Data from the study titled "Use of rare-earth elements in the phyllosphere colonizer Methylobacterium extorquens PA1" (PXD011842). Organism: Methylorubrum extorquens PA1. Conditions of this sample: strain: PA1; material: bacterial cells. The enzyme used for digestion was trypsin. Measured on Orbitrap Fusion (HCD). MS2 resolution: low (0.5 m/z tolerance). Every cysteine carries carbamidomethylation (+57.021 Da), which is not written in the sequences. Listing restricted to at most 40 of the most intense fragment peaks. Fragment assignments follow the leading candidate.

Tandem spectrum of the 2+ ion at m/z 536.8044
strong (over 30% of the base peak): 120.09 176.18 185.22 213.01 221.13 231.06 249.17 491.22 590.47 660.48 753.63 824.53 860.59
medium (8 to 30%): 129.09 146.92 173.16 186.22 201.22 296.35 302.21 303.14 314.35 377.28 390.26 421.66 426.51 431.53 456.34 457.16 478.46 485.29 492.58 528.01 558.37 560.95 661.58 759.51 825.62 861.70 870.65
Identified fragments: 185.22 (a2), 296.35 (b3-H2O), 314.35 (b3), 528.01 (precursor-H2O++), 660.48 (y7), 661.58 (y7 iso1), 759.51 (y8), 860.59 (y9), 861.70 (y9 iso1)
Top hit: VLTVNDGAGVK
Confidence: 99%
Could also be: n/a
Molecular formula: C46H81N13O16
Monoisotopic mass: 1071.5924 Da
Precursor error: +1.7 ppm
Backbone bonds with an ion: 3 of 10
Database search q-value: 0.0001
From protein: Flagellin (TK0001_5657, A0A2N9AY27)
Protein positions: 345-355
Observed mass: 1071.594 Da
Stretches of unproven order: V1-L2, N5-K11